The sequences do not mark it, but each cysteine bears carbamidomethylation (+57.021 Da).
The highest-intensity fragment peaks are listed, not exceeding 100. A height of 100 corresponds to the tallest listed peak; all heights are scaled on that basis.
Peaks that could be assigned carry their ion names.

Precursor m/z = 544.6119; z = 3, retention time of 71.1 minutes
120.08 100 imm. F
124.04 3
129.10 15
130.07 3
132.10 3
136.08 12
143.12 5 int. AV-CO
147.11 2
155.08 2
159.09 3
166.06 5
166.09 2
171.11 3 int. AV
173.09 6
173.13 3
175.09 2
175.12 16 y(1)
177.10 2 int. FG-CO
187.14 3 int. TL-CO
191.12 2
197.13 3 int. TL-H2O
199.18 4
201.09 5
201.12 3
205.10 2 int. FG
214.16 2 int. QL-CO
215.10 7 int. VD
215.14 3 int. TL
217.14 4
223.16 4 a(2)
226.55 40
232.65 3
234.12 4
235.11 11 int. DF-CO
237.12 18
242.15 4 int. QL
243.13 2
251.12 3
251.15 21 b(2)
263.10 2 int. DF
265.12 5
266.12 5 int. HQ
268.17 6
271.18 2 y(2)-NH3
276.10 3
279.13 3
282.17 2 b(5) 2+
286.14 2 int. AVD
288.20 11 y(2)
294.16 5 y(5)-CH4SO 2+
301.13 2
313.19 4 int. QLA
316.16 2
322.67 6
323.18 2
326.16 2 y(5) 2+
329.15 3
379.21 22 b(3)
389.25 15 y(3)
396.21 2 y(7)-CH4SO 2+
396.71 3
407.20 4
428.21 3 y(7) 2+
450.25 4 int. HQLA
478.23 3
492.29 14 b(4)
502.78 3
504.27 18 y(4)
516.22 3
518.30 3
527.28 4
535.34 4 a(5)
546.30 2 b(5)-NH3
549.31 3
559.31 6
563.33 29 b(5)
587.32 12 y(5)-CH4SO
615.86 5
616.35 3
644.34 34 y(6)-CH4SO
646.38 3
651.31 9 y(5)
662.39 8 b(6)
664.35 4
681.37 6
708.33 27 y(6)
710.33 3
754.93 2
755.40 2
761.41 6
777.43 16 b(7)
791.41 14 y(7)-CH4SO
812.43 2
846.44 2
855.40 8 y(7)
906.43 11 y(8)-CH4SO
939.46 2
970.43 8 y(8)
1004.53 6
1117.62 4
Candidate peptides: {"IHQLAVDFGM(ox)DTLR": "99%"}
Modifications: oxidation on M10; Formula: C71H114N20O22S; Explained intensity: 65%; Bond coverage: 12 of 13; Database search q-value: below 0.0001; Organism: Fervidobacterium pennivorans; Order not shown by the fragments: I1-H2

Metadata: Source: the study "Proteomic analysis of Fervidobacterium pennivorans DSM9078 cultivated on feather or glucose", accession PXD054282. The material is from Fervidobacterium pennivorans DSM 9078. Sample conditions: strain: DSM 9078; genome: CP003260. Digestion enzyme: trypsin. The data come from Orbitrap Exploris 480.